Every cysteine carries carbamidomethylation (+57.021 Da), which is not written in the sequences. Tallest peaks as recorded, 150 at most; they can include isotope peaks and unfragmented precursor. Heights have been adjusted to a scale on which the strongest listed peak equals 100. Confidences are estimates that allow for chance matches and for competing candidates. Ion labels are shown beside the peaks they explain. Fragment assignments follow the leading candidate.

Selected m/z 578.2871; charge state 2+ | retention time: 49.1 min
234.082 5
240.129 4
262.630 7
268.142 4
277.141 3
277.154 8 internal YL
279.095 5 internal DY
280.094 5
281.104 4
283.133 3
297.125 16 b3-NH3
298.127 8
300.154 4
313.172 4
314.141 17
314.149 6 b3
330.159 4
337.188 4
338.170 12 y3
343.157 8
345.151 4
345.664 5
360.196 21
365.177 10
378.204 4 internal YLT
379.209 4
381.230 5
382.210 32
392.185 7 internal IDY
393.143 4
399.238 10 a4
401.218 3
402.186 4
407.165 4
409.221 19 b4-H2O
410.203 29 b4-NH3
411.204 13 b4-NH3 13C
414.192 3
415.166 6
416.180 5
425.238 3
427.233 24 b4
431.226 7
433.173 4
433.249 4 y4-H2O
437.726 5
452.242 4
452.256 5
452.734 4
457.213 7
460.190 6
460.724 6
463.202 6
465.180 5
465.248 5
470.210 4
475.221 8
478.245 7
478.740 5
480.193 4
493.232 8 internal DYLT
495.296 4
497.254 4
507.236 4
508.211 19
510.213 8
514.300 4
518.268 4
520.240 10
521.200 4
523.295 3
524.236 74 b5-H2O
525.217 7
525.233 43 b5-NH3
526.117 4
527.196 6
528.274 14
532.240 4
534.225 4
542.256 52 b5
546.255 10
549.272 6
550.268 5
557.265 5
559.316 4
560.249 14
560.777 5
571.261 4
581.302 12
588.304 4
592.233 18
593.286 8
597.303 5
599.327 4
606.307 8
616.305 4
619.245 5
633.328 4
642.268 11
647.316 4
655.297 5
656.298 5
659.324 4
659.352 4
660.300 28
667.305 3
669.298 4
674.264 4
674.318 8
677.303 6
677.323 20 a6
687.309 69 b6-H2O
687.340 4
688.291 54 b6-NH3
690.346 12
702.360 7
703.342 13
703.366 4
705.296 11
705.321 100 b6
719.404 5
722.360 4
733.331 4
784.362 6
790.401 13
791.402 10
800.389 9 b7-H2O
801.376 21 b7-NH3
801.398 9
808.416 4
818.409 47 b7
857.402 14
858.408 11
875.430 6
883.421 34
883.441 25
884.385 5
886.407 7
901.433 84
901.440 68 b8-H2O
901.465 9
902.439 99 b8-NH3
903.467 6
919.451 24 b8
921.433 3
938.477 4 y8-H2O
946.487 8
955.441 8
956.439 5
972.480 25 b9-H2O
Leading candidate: QANIDYLTAF
Confidence in the match: 99%
Next best: none
Chemical formula: C53H78N12O17; Explained intensity: 48%; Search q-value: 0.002; Source protein: S-layer protein (rsaA, P35828); Residues: 166-175; Organism: Caulobacter vibrioides; Observed mass: 1154.560 Da; Cleavage: one end was not made by the enzyme; Residues the ladder does not order: Q1-N3, A9-F10

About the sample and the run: Species: Caulobacter vibrioides NA1000. Experimental condition: strain: NA1000; medium: PYE. Proteins were subjected to digestion with trypsin. Source instrument: timsTOF Pro.